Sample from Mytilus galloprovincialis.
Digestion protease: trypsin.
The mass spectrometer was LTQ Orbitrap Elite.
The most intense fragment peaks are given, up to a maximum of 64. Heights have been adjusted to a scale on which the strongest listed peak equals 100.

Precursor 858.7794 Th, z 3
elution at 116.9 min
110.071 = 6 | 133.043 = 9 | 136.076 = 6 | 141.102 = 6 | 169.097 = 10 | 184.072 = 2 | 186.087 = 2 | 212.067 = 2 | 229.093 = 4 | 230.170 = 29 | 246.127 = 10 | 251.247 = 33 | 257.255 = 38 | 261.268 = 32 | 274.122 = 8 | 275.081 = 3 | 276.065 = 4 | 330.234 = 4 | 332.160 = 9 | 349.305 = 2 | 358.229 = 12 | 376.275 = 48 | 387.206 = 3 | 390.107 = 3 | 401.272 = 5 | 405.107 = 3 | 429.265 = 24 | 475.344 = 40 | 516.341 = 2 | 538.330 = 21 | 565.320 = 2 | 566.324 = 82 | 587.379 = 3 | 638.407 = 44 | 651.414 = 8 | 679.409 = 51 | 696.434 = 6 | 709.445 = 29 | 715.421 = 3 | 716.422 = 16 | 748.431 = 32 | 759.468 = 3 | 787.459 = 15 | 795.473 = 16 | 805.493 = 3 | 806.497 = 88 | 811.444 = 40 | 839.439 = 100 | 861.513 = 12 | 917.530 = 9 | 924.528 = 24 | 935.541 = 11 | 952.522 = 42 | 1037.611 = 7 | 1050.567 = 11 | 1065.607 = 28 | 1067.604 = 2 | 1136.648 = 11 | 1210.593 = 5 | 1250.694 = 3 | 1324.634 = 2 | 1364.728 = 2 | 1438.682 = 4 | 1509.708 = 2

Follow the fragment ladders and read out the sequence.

Given a precursor m/z of 858.7794 and a charge of 3+, the neutral mass equals 2573.316 Da.

y-ion ladder, read starting at the C-terminus, from H2O plus a proton (19.018):
y1 376.275: +357.257 = K(+229.16)
y2 475.344: +99.069 = V
y3 638.407: +163.063 = Y
y4 709.445: +71.038 = A
y5 806.497: +97.052 = P
y6 935.541: +129.044 = E
y7 1050.567: +115.026 = D
y8 1210.593: +160.026 = C(+57.02)
y9 1324.634: +114.041 = N
y10 1438.682: +114.048 = N
y11 1509.708: +71.026 = A
What is left from the last y ion to MH+: 1064.62 = an open gap

Beginning at a proton (1.007), read the b ions from the N-terminus:
b1 358.229: +357.222 = Q with the terminal +229.16
b2 429.265: +71.036 = A
b3 566.324: +137.059 = H
b4 679.409: +113.085 = L/I
b5 839.439: +160.030 = C(+57.02)
b6 952.522: +113.083 = L/I
b7 1065.607: +113.085 = L/I
b8 1136.648: +71.041 = A
b9 1250.694: +114.046 = N
b10 1364.728: +114.034 = N

For the matched peptide, [+229.1629]-QAHLC[+57.0215]ILANNC[+57.0215]DEPAYVK[+229.1629], the calculated mass is 2573.314 Da. The masses do not tell L from I, so that choice is not read from the ladders.

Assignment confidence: almost certain, 99%
Assigned peaks:
H immonium: 110.071
C(cam) immonium: 133.043
Y immonium: 136.076
PA-CO internal: 141.102
PA internal: 169.097
AN internal: 186.087
NN internal: 229.093
intact tag: 230.170
LC[+57.0215]-CO internal: 246.127
LC[+57.0215] internal: 274.122
NC[+57.0215] internal: 275.081
C[+57.0215]D internal: 276.065
a1: 330.234
PAY internal: 332.160
b1: 358.229
y1: 376.275
LC[+57.0215]I internal: 387.206
NC[+57.0215]D internal: 390.107
a2: 401.272
C[+57.0215]DE internal: 405.107
b2: 429.265
y2: 475.344
a3: 538.330
b3: 566.324
y3: 638.407
a4: 651.414
b4: 679.409
y4: 709.445
y5: 806.497
a5: 811.444
b5: 839.439
y6-H2O: 917.530
a6: 924.528
y6: 935.541
b6: 952.522
a7: 1037.611
y7: 1050.567
b7: 1065.607
b8: 1136.648
y8: 1210.593
b9: 1250.694
y9: 1324.634
b10: 1364.728
y10: 1438.682
y11: 1509.708